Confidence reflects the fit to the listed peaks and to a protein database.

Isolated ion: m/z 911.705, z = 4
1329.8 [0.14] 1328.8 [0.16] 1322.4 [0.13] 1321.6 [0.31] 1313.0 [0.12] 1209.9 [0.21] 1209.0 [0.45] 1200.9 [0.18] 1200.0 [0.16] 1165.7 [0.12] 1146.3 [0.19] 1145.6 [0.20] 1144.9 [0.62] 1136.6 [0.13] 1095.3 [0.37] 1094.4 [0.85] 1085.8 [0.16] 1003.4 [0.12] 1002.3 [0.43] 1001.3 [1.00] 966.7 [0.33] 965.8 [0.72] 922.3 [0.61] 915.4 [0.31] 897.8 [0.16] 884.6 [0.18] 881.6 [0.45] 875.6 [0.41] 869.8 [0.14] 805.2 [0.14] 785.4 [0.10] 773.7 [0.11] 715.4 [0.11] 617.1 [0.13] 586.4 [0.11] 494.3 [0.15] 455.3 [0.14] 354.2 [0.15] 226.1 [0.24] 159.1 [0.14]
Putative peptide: QTQSWTAVTPQQTWASPAEVVDLTLDEDSRRK [0.90]
Monoisotopic mass: 3642.7914 Da; Backbone bonds with an ion: 9 of 31; From protein: Protein ARK2N (ARK2N, Q96B23); Protein positions: 370-401; Protein's organism: Homo sapiens; Neutral mass: 3642.791 Da
Annotation:
1329.8 [0.14](unassigned) 1328.8 [0.16](unassigned) 1322.4 [0.13](unassigned) 1321.6 [0.31](y23(2+)) 1313.0 [0.12](unassigned) 1209.9 [0.21](unassigned) 1209.0 [0.45](y21(2+)) 1200.9 [0.18](unassigned) 1200.0 [0.16](unassigned) 1165.7 [0.12](unassigned) 1146.3 [0.19](unassigned) 1145.6 [0.20](unassigned) 1144.9 [0.62](y20(2+)) 1136.6 [0.13](unassigned) 1095.3 [0.37](unassigned) 1094.4 [0.85](y19(2+)) 1085.8 [0.16](unassigned) 1003.4 [0.12](unassigned) 1002.3 [0.43](unassigned) 1001.3 [1.00](y18(2+)) 966.7 [0.33](unassigned) 965.8 [0.72](y17(2+)) 922.3 [0.61](y16(2+)) 915.4 [0.31](unassigned) 897.8 [0.16](unassigned) 884.6 [0.18](unassigned) 881.6 [0.45](y23(3+)) 875.6 [0.41](unassigned) 869.8 [0.14](unassigned) 805.2 [0.14](unassigned) 785.4 [0.10](b7-H2O) 773.7 [0.11](y13(2+)) 715.4 [0.11](b6-NH3) 617.1 [0.13](y10(2+)) 586.4 [0.11](unassigned) 494.3 [0.15](unassigned) 455.3 [0.14](unassigned) 354.2 [0.15](unassigned) 226.1 [0.24](unassigned) 159.1 [0.14](immonium W)

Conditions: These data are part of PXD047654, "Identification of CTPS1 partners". Sample: Homo sapiens. Recorded for this sample: strain: HEK293T; material: cells; extract: GFP-Trap immunoprecipitate, on-bead tryptic digest. Proteins were subjected to digestion with trypsin. Acquired on Orbitrap Fusion with HCD. Fragments were measured at unit resolution, so match them within 0.5 m/z.